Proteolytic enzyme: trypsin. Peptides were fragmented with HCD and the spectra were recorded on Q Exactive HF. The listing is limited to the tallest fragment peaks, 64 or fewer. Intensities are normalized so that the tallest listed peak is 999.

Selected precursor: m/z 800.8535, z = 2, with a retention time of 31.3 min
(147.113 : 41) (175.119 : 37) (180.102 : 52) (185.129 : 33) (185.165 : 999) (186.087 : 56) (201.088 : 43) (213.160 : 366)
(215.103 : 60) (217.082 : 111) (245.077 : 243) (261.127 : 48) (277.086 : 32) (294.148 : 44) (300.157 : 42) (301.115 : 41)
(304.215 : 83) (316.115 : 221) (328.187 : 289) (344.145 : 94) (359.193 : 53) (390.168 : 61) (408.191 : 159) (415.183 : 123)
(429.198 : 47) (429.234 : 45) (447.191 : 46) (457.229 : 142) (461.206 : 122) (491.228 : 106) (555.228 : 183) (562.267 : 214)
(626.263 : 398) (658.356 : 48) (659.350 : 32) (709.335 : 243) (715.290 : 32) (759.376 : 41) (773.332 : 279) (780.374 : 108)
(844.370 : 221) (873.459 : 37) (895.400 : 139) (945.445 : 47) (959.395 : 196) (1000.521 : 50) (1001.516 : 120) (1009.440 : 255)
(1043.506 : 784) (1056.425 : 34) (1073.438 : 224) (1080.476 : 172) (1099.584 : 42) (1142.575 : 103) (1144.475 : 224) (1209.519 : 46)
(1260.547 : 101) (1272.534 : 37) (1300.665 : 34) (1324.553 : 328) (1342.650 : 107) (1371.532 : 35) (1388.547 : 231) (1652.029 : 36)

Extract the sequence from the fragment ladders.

From precursor m/z 800.8535 and charge 2+, the neutral mass comes to 1599.692 Da.

Here is the y series, read from the C-terminus and starting from water plus a proton (19.018):
y1 147.113: +128.095 = K
y2 294.148: +147.035 = M(+15.99)
y3 408.191: +114.043 = N
y4 555.228: +147.037 = M(+15.99)
y5 626.263: +71.035 = A
y6 773.332: +147.069 = F
y7 844.370: +71.038 = A
y8 959.395: +115.025 = D
y9 1073.438: +114.043 = N
y10 1144.475: +71.037 = A
y12 1388.547: +244.072 = a gap that could be D + E, or M(+15.99) + P
Mass difference, last y ion to MH+: 212.15 = a gap that could be L/I + V

b ladder (N-terminus first), start = proton (1.007):
b2 213.160: +212.153 = a gap that could be L/I + V
b3 328.187: +115.027 = D
b4 457.229: +129.042 = E

So far the sequence reads (212.153 Da)DEANDAFAM[Oxidation]NM[Oxidation]K, with masses in place of the unread parts.

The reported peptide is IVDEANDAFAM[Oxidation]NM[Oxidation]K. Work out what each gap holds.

- IV: calculated 212.152, observed 212.153
Peptide mass: 1599.691 Da (calculated).

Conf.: 0.99
Fragment assignments: {"185.165": "a2+", "626.263": "y5+", "213.160": "b2+", "1324.553": "y12-CH4SO+", "328.187": "b3+", "773.332": "y6+", "1009.440": "y9-CH4SO+", "245.077": "int DE", "709.335": "y6-CH4SO+", "1388.547": "y12+", "1073.438": "y9+", "1144.475": "y10+", "316.115": "int DEA", "844.370": "y7+", "562.267": "y5-CH4SO+", "959.395": "y8+", "555.228": "y4+", "1080.476": "y10-CH4SO+", "408.191": "y3+", "457.229": "b4+", "895.400": "y8-CH4SO+", "415.183": "int VDEA", "217.082": "int DE-CO", "780.374": "y7-CH4SO+", "491.228": "y4-CH4SO+", "344.145": "int VDE", "215.103": "int VD", "186.087": "int AN", "1209.519": "y11-CH4SO+", "429.234": "a4+", "294.148": "y2+", "201.088": "int EA", "301.115": "int AND", "147.113": "y1+"}